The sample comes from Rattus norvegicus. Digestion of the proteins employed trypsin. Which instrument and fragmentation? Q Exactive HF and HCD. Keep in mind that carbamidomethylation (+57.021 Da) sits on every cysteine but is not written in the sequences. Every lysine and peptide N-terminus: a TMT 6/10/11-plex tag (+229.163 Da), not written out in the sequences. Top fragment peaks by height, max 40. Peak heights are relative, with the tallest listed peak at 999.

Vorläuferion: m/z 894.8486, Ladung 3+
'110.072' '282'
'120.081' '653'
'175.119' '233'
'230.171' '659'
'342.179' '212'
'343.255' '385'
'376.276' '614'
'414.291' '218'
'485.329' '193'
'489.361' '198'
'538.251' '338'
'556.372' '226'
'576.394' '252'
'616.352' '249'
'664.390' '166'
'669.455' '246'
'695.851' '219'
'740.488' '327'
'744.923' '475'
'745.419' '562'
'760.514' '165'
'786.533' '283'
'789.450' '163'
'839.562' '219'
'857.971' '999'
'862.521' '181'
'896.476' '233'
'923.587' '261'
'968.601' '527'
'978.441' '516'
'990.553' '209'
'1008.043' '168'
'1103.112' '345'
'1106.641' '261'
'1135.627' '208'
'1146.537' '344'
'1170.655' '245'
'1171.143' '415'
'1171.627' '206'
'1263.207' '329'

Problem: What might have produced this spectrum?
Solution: LAAALAVEPEPERPIPVMPLPSR
Est. probability: 0.99
Runners-up: none found

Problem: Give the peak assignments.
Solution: {"y1": 175.119, "tag ion": 230.171, "y3-NH3": 342.179, "b1": 343.255, "b2": 414.291, "b3": 485.329, "b4": 556.372, "b5": 669.455, "b6": 740.488, "y13++": 744.923, "y13++ 13C": 745.419, "b7": 839.562, "y15++": 857.971, "b8": 968.601, "y10": 1106.641}